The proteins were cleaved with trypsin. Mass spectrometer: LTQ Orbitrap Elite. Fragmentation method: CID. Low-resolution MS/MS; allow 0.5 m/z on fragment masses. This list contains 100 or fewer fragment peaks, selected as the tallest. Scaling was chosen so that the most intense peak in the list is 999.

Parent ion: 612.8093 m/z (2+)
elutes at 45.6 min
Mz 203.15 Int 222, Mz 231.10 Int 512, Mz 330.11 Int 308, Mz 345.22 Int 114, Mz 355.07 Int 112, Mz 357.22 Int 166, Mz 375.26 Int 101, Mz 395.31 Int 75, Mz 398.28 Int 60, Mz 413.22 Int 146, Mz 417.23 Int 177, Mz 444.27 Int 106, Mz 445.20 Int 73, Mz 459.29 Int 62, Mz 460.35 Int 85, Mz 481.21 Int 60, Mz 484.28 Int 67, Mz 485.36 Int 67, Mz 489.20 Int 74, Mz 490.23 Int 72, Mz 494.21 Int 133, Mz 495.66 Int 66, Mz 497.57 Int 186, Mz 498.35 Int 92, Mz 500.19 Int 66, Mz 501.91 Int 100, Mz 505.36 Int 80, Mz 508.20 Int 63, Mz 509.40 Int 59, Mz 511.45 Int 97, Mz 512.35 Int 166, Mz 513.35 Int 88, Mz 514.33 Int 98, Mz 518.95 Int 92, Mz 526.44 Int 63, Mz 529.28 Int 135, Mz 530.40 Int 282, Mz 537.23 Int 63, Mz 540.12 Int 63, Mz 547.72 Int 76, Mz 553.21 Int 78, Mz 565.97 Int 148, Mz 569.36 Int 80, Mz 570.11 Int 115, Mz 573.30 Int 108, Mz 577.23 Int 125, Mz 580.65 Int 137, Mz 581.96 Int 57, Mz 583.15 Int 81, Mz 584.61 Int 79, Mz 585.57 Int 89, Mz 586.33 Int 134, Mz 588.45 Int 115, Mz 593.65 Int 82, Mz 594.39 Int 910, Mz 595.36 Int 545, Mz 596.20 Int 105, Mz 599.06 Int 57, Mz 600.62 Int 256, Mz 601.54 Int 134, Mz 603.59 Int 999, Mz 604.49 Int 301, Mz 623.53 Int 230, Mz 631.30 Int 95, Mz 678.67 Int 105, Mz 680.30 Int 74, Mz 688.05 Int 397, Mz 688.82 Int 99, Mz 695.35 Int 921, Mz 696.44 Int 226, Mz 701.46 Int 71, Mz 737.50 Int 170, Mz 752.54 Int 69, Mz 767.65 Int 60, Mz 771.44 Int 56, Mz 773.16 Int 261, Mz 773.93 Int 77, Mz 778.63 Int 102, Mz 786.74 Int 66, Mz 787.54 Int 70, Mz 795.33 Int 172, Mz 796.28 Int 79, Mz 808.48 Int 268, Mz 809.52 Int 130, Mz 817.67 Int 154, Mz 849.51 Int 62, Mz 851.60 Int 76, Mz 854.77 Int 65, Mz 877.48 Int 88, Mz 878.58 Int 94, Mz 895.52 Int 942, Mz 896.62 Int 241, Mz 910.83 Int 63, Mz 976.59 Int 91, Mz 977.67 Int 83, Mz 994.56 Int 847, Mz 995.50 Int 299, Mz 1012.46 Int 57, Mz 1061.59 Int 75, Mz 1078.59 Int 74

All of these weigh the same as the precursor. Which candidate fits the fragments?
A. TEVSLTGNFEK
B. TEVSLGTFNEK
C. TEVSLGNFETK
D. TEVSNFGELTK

TEVSLTGNFEK, option A.

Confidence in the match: very strong
Annotation:
y4: 537.23
y5: 594.39
y6: 695.35
y7: 808.48
y8: 895.52
y9: 994.56
b2: 231.10
b3: 330.11
b4: 417.23
b5: 530.40
b6: 631.30
b10: 1078.59
y8-18: 877.48
y9-18: 976.59
b5-18: 512.35
b10-17: 1061.59
a2: 203.15
p-18^2: 603.59
y6 isotope: 696.44
y7 isotope: 809.52
y8 isotope: 896.62
y9 isotope: 995.50